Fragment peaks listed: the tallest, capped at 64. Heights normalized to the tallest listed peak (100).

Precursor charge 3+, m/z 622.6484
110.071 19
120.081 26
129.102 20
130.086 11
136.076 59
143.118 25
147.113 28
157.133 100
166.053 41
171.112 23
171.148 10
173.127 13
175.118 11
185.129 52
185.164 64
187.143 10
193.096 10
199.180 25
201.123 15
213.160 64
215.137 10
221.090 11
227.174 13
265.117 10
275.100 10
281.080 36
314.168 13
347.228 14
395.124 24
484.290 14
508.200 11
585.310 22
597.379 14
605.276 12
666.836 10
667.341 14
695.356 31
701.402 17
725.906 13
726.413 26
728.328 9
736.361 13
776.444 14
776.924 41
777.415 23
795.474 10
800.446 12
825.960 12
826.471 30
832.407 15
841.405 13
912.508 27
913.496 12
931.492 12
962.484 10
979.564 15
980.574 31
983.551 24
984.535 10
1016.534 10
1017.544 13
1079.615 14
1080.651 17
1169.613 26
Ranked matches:
#1 ALEYGYGEADSILHSLK (99%)
Mods: none
Calculated mass: 1864.9207 Da
Precursor error: +1.4 ppm
Share of listed intensity explained: 39%
Taxon: Scophthalmus maximus
Neutral mass: 1864.923 Da
Order not fixed by the main ion series: A1-L2, G7-E8, D10-I12, S15-L16
Assigned peaks: 110.071 H immonium, 129.102 y1-H2O, 130.086 y1-NH3, 136.076 Y immonium, 147.113 y1, 157.133 a2, 185.129 b2, 314.168 b3, 347.228 y3, 484.290 y4, 585.310 y11^2, 597.379 y5, 666.836 y12^2, 667.341 y12^2+i, 695.356 y13^2, 832.407 y15-H2O^2, 841.405 y15^2, 912.508 y8, 983.551 y9, 1169.613 y11

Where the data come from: Sample: Scophthalmus maximus. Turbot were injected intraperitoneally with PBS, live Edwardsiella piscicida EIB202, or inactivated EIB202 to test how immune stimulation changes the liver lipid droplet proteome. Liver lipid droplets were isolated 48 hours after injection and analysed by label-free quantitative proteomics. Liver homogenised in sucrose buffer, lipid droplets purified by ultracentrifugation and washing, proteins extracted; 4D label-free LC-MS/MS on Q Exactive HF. Sample conditions: material: liver lipid droplets; time: 48 hours post-injection; treatment: PBS injection (control). Digestion of the proteins employed trypsin. Measured on Q Exactive HF (HCD).